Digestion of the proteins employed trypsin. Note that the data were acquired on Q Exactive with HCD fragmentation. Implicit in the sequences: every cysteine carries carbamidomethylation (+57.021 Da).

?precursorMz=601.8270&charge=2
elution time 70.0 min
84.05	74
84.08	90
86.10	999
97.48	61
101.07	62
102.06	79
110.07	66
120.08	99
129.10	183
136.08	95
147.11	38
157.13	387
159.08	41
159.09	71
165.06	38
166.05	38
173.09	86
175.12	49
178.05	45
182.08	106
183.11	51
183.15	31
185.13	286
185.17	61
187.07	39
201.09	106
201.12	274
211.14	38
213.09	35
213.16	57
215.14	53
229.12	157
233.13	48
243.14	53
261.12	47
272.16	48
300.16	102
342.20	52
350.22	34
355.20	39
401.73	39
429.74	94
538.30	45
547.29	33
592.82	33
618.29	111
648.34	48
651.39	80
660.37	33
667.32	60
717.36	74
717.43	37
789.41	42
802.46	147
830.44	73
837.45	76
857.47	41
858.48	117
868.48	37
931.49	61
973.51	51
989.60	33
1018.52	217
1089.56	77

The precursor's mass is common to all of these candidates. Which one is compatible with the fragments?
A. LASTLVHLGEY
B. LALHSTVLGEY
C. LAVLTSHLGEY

Best fit: A
Count of matched b and y ions: 9 for A, 4 for B and 5 for C.

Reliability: 0.99
Ions assigned: 86.10 L/I immonium, 157.13 a2, 185.13 b2, 1018.52 y9, 618.29 y5, 182.08 y1, 300.16 internal LGE, 136.08 Y immonium, 102.06 E immonium, 1089.56 y10, 717.36 y6, 84.05 E-H2O immonium, 830.44 y7, 110.07 H immonium, 931.49 y8, 185.17 internal LV-CO, 213.16 internal LV, 215.14 internal TL, 272.16 b3, 159.08 internal AS, 187.07 internal GE, 355.20 b4-H2O, 350.22 internal LVH, 592.82 p-H2O++